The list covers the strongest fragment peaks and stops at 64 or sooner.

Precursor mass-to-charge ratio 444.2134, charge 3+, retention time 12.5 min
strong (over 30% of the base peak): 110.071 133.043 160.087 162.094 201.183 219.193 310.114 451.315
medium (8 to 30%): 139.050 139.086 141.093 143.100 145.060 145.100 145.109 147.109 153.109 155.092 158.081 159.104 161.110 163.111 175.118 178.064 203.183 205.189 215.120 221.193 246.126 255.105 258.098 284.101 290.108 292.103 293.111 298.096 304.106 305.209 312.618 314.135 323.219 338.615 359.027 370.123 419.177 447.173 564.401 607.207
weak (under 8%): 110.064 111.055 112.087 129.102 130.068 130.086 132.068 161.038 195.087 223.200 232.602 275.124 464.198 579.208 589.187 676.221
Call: DGHHC(cam)C(cam)LK(itraq8)
Posterior probability: 0.98
PTMs: carbamidomethylation on C5, carbamidomethylation on C6 and an iTRAQ 8-plex tag on K8
Monoisotopic mass: 1329.6225 Da
Precursor error: -3.1 ppm
Intensity explained: 32%
Protein match: Four and a half LIM domains protein 1 (FHL1, Q13642)
Protein positions: 23-30
Precursor neutral mass: 1329.618 Da
Stretches of unproven order: D1-H3
Fragment matches: y(1) (451.32); y(2) (564.40); b(3) (310.11); b(4) (447.17); b(5) (607.21); b(5) 2+ (304.11); b(3)-H2O (292.10); b(5)-H2O (589.19); a(2) (145.06); a(4) (419.18); a(5) (579.21); immonium H (110.07); immonium C(cam) (133.04)

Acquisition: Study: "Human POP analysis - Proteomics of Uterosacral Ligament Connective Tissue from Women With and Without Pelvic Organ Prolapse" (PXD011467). The sample material stems from Homo sapiens. Conditions of this sample: material: uterosacral ligament connective tissue. The proteins had been digested by trypsin. MS instrument: Q Exactive.